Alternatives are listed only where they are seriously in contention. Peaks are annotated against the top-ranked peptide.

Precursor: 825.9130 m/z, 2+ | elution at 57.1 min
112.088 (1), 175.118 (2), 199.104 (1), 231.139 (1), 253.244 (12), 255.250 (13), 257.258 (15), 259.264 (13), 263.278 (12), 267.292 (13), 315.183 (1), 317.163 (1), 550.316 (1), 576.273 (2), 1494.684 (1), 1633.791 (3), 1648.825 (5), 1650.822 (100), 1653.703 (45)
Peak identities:
- Imm-R-NH3, 112.09
- y1, 175.12
- b3, 550.32
- y5, 576.27
- prec, 1650.82
Peptide: (+304.21)-GTSPEAIDSAENR
Estimated probability: 80%
Also possible: something unlisted [20%]
Neutral mass: 1649.811 Da

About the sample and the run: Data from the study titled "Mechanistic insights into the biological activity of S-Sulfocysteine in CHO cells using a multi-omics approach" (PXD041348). The origin of the sample is Cricetulus griseus. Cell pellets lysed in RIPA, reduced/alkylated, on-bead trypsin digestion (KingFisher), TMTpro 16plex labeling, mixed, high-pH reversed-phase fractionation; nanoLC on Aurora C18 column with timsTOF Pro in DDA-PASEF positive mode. Sample conditions: run type: fraction series; strain: CHO-K1 GS; material: cells; extract: tryptic peptides, high pH reversed-phase fraction; fraction: fraction 1. Enzyme used for proteolysis: trypsin. The instrument was timsTOF Pro.